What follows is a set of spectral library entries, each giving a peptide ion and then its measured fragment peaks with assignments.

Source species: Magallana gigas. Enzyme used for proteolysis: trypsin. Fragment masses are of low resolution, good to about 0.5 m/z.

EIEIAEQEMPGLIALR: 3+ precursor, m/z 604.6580
219.12	8	?
354.30	4	?
359.34	11	y3
370.41	67	y7 2+
435.80	7	y8 2+
439.21	4	?
463.29	7	?
467.24	8	b4-H2O
468.24	4	?
472.17	29	y4 or b8 2+
473.43	6	?
500.37	5	y9 2+
501.32	6	?
528.18	5	?
537.26	19	b9 2+
538.42	9	?
543.50	4	?
555.49	5	?
556.32	6	b5
564.45	31	y10 2+
567.44	7	y5-H2O
576.26	6	?
577.36	5	?
585.73	10	b10 2+ or y5
586.49	9	?
587.30	21	?
588.14	6	?
589.42	9	?
592.78	13	?
595.13	13	?
595.93	9	?
628.84	8	y11 2+
642.46	12	y6
655.58	4	?
664.49	29	y12 2+
667.41	5	b6-H2O
670.92	14	b12 2+
679.35	5	?
685.36	7	b6
687.06	9	?
716.38	7	?
718.66	6	?
720.76	8	y13 2+
721.51	5	?
723.60	5	?
724.64	5	?
727.58	15	b13 2+
728.77	6	?
739.52	100	y7
740.50	25	y7 13C
744.19	5	?
762.69	8	?
763.47	5	?
785.57	10	y14 2+
813.40	4	b7
822.35	7	?
823.40	5	?
870.49	6	y8
924.41	10	b8-H2O
942.44	45	b8
943.44	14	b8 13C
1055.46	5	b9-H2O
1073.46	26	b9
1074.43	8	b9 13C
Confidence: very high, 99%